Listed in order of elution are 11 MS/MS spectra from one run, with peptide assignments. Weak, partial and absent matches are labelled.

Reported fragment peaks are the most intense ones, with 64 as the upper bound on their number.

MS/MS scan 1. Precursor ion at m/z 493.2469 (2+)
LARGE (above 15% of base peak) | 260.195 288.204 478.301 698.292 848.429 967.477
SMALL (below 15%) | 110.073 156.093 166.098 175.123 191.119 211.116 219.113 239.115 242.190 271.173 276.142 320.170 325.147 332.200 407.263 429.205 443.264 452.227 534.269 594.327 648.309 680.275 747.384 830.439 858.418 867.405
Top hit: HTVNMDLR [high, 99%]
Modified residues: none | Theoretical neutral mass: 984.4811 Da | Precursor mass error: -1.9 ppm | Matched intensity: 40% | Bonds covered: 5 of 7 | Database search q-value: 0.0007 | Residues the ladder does not order: M5-D6, L7-R8
Ions assigned: 110.07: imm(H) | 211.12: a2 | 239.12: b2 | 271.17: y2-NH3 | 288.20: y2 | 320.17: b3-H2O | 452.23: b4 | 534.27: y4 | 648.31: y5 | 680.28: b6-H2O | 698.29: b6 | 747.38: y6 | 848.43: y7

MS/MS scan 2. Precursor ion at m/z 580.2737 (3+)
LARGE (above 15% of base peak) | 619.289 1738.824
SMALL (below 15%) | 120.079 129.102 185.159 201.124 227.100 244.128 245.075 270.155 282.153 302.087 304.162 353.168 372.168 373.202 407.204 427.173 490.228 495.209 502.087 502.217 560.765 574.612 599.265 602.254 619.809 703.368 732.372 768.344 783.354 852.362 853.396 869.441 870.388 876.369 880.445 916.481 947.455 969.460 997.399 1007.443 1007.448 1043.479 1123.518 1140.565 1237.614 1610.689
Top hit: KDEEPPSSHLPDMTR [high, 99%]
Modified residues: none | Theoretical neutral mass: 1737.7992 Da | Precursor mass error: +0.0 ppm | Matched intensity: 46% | Bonds covered: 10 of 14 | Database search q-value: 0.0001 | Residues the ladder does not order: P11-D12, M13-R15
Ions assigned: 227.10: b2-NH3 | 244.13: b2 | 245.08: int(DE) | 407.20: y3 | 502.22: b4 | 560.77: b10 2+ | 599.27: b5 | 602.25: y5-NH3 | 619.29: y5 | 732.37: y6 | 783.35: b7 | 852.36: b8-H2O | 869.44: y7 | 870.39: b8 | 1007.44: b9 | 1043.48: y9 | 1123.52: y10-NH3 | 1140.57: y10 | 1237.61: y11 | 1610.69: y14

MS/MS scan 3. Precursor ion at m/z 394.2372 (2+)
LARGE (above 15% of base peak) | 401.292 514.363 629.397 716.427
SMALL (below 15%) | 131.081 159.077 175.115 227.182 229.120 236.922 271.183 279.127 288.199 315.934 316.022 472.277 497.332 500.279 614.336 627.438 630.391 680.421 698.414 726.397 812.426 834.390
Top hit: ASDLLLR [high, 99%]
Modified residues: none | Theoretical neutral mass: 786.4600 Da | Precursor mass error: -0.1 ppm | Matched intensity: 74% | Bonds covered: 5 of 6 | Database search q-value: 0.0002 | Residues the ladder does not order: L6-R7
Ions assigned: 131.08: a2 | 159.08: b2 | 229.12: int(DL) | 288.20: y2 | 401.29: y3 | 472.28: a5 | 500.28: b5 | 514.36: y4 | 629.40: y5 | 698.41: y6-H2O | 716.43: y6

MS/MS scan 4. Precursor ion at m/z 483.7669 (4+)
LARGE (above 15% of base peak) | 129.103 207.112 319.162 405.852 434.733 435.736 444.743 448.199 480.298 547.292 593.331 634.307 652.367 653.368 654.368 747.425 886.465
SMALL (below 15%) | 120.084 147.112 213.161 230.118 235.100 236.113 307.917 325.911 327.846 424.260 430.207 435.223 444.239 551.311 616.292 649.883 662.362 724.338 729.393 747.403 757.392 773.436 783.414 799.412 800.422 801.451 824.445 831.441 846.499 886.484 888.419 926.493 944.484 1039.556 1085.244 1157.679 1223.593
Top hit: KIGNMTKPTTIISVEGDK [fairly high, 90%]
Modified residues: none | Theoretical neutral mass: 1931.0398 Da | Precursor mass error: -0.7 ppm | Matched intensity: 25% | Bonds covered: 6 of 17 | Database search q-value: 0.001 | Residues the ladder does not order: K1-K7, P8-I11, S13-V14, G16-D17
Ions assigned: 129.10: y1-H2O | 147.11: y1 | 319.16: y3 | 448.20: y4 | 593.33: b11 2+ | 616.29: y6-H2O | 634.31: y6 | 649.88: b12 2+ | 747.40: y7 | 773.44: b7 | 944.48: y9-NH3

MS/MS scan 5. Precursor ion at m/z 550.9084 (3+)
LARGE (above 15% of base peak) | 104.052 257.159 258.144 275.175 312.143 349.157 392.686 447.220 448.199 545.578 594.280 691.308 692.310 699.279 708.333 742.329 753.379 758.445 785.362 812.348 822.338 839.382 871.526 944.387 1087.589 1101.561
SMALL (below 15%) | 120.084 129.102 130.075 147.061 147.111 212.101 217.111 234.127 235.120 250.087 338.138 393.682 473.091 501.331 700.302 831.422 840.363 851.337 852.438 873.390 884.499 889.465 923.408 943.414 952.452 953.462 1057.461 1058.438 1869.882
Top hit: ANAHC(+71.04)MLMNFGDQK [high, 99%]
Modified residues: propionamide on C5 | Theoretical neutral mass: 1649.7113 Da | Precursor mass error: -4.8 ppm | Matched intensity: 45% | Bonds covered: 7 of 13 | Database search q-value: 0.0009 | Residues the ladder does not order: A1-M6, G11-D12
Ions assigned: 104.05: imm(M) | 129.10: y1-H2O | 147.11: y1 | 257.16: y2-H2O | 258.14: y2-NH3 | 275.18: y2 | 447.22: y4 | 594.28: y5 | 691.31: y6-NH3 | 699.28: b6 | 708.33: y6 | 812.35: b7 | 822.34: y7-NH3 | 839.38: y7 | 952.45: y8

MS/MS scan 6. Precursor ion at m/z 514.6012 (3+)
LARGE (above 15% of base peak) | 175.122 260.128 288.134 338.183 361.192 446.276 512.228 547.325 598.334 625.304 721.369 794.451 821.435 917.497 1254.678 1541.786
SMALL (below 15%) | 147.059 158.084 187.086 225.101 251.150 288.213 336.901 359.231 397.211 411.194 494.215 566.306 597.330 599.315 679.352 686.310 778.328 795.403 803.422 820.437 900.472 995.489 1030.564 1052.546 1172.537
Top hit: TWSHLPVC(+71.04)TSALR [high, 99%]
Modified residues: propionamide on C8 | Theoretical neutral mass: 1540.7820 Da | Precursor mass error: -0.2 ppm | Matched intensity: 74% | Bonds covered: 8 of 12 | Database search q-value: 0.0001 | Residues the ladder does not order: T1-W2, S3-H4, S10-L12
Ions assigned: 175.12: y1 | 225.10: int(SH) | 251.15: int(HL) | 260.13: int(TSA) | 288.13: b2 | 338.18: int(SHL) | 361.19: y6 2+ | 446.28: y4 | 494.22: b4-H2O | 512.23: b4 | 547.33: y5 | 625.30: b5 | 721.37: y6 | 803.42: b7-H2O | 820.44: y7 | 821.44: b7 | 900.47: y8-NH3 | 917.50: y8 | 995.49: b8 | 1030.56: y9 | 1254.68: y11

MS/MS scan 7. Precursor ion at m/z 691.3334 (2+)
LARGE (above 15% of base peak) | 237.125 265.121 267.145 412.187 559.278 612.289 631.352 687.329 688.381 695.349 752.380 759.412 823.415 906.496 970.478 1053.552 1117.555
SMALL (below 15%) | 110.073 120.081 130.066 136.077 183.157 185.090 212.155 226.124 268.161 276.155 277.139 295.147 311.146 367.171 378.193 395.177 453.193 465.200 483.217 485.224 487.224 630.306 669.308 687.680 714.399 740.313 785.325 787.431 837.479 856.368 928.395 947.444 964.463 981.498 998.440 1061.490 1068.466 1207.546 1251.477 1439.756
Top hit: TYFFAGPIYM(+15.99)R [high, 99%]
Modified residues: oxidation on M10 | Theoretical neutral mass: 1380.6536 Da | Precursor mass error: -1.0 ppm | Matched intensity: 69% | Bonds covered: 7 of 10 | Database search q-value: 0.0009 | Residues the ladder does not order: T1-Y2, P7-I8, Y9-M10
Ions assigned: 120.08: imm(F) | 136.08: imm(Y) | 237.13: a2 | 265.12: b2 | 295.15: int(FF) | 412.19: b3 | 485.22: y3 | 559.28: y9 2+ | 612.29: b5-H2O | 669.31: b6-H2O | 688.38: y6-CH4SO | 695.35: y5 | 752.38: y6 | 759.41: y7-CH4SO | 823.42: y7 | 970.48: y8 | 1053.55: y9-CH4SO | 1117.56: y9 | 1207.55: b10

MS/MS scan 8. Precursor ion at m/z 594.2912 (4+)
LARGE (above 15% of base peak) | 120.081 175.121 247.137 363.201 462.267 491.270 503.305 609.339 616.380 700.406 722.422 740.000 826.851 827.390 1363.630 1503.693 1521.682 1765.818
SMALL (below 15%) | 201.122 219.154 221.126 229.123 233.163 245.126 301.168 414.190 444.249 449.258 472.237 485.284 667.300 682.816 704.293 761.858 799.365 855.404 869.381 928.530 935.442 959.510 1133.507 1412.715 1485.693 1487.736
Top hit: VFVGNHFYHFDSAMLFVTSR [fairly high, 90%]
Modified residues: none | Theoretical neutral mass: 2373.1365 Da | Precursor mass error: -0.3 ppm | Matched intensity: 57% | Bonds covered: 7 of 19 | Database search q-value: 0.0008 | Residues the ladder does not order: V1-D11, S12-A13, T18-S19
Ions assigned: 120.08: imm(F) | 175.12: y1 | 201.12: int(VT) | 245.13: y2-NH3 | 363.20: y3 | 444.25: y4-H2O | 462.27: y4 | 491.27: int(MLFV) | 609.34: y5 | 722.42: y6 | 1363.63: b11 | 1503.69: b13-H2O | 1521.68: b13 | 1765.82: b15

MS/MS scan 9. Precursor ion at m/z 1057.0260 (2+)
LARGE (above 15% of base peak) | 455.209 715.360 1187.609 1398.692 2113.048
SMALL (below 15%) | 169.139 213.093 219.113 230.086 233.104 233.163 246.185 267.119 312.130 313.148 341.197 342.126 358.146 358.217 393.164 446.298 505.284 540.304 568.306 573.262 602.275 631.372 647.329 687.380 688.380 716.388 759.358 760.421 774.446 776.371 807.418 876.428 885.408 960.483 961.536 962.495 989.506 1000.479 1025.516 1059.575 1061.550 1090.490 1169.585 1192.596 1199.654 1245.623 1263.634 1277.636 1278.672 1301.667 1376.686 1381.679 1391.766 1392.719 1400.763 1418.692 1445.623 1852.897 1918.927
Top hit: IFPDELPNPTNVEETLER [high, 99%]
Modified residues: none | Theoretical neutral mass: 2112.0375 Da | Precursor mass error: -0.0 ppm | Matched intensity: 51% | Bonds covered: 9 of 17 | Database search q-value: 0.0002 | Residues the ladder does not order: D4-E5, P7-N8, P9-T10, N11-V12, E14-R18
Ions assigned: 233.16: a2 | 313.15: int(NPT) | 342.13: int(PDE) | 358.22: b3 | 602.28: b5 | 647.33: y5 | 715.36: b6 | 759.36: y6-NH3 | 776.37: y6 | 989.51: y8 | 1000.48: y17 2+ | 1169.59: y10-H2O | 1187.61: y10 | 1381.68: y12-NH3 | 1398.69: y12 | 1852.90: y16 | 2113.05: precursor

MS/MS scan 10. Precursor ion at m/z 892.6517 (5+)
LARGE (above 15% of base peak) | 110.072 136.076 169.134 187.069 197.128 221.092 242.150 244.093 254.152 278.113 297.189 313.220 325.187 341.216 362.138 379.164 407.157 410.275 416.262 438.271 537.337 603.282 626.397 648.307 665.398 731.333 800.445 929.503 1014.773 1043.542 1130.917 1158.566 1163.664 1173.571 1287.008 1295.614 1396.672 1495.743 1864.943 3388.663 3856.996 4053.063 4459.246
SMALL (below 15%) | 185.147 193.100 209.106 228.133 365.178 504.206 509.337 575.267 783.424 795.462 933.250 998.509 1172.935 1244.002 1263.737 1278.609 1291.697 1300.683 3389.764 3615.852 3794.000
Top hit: YGGEPVGALVQPSLRPLMPSIAHAM(+15.99)FLDVTHDNEC(+71.04)PIQLR [low, 55%] / YGGEPVGALVQPSLRPLM(+15.99)PSIAHAMFLDVTHDNEC(+71.04)PIQLR [very low, 35%]
Same sequence; the site is what is uncertain.
Ions assigned, assuming the first: 110.07: imm(H) | 136.08: imm(Y) | 169.13: int(PV-CO) | 187.07: int(GE) | 193.10: a2 | 197.13: int(PV) | 209.11: int(AH) | 221.09: b2 | 228.13: int(VQ) | 242.15: int(IQ) | 244.09: int(NE) | 254.15: int(PVG) | 278.11: b3 | 325.19: int(VQP) | 341.22: int(LVQ) | 379.16: a4 | 407.16: b4 | 416.26: y3 | 438.27: int(LVQP) | 504.21: b5 | 537.34: int(PVGALV) | 603.28: b6 | 626.40: y5 | 648.31: y10 2+ | 731.33: b8 | 783.42: y6-NH3 | 800.45: y6 | 929.50: y7 | 1043.54: y8 | 1158.57: y9 | 1172.94: y30 3+ | 1278.61: b35 3+ | 1295.61: y10 | 1396.67: y11 | 1495.74: y12 | 1864.94: y32 2+ | 3388.66: y29 | 3615.85: y31 | 3857.00: y34 | 4053.06: y36 | 4459.25: precursor

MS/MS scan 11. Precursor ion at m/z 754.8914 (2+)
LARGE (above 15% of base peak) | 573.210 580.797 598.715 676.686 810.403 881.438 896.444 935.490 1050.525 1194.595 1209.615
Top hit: KQSMVFTIDNTPK [low, 60%] / another sequence or form [low, 40%]
Ions assigned: 935.49: b8 | 1050.53: b9

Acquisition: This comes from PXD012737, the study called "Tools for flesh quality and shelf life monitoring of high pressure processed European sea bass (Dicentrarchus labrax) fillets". Sample: Dicentrarchus labrax. The study tests how high pressure processing (600 MPa, 25 °C, 5 min) affects the quality and shelf life of European sea bass fillets stored at 2 °C, compared with unprocessed control fillets. Label-free SWATH-MS proteomics was run on pooled myofibrillar and sarcoplasmic protein extracts from control and processed fillets after short-term and long-term storage. Conditions of this sample: run type: pooled QC. Proteolysis: trypsin. For these measurements the instrument was TripleTOF 5600.